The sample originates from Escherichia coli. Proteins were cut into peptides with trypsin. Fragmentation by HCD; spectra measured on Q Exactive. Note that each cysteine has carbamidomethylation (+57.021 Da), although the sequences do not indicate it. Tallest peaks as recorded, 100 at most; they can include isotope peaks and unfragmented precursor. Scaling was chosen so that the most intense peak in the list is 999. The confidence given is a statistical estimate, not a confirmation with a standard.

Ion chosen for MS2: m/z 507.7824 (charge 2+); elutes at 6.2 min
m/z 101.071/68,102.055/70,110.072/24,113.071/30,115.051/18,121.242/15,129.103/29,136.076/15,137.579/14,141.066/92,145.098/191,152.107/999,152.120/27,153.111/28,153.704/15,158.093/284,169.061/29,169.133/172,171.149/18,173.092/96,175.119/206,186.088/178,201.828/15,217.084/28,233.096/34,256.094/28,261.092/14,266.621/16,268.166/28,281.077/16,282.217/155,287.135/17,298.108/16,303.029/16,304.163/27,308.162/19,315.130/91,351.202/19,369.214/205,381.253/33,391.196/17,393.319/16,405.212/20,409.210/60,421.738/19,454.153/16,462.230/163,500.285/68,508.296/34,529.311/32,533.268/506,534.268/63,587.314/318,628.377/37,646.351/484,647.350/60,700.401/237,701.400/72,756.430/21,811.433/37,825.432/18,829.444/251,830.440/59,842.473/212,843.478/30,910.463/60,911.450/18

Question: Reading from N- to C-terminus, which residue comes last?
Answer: Residue: arginine (R).

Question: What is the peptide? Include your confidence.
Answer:
* TAK(+68.03)LAGTER	0.90

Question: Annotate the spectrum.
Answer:
533.268	y5
646.351	y6
158.093	y1-NH3
842.473	y7
175.119	y1
369.214	b3
145.098	a2
462.230	y4
173.092	b2
102.055	immonium E
534.268	y5 isotope
647.350	y6 isotope
381.253	internal AK(+68.03)L
843.478	y7 isotope
268.166	b5-H2O^2+
304.163	y2
405.212	y3
421.738	y7^2+
351.202	b3-H2O
287.135	y2-NH3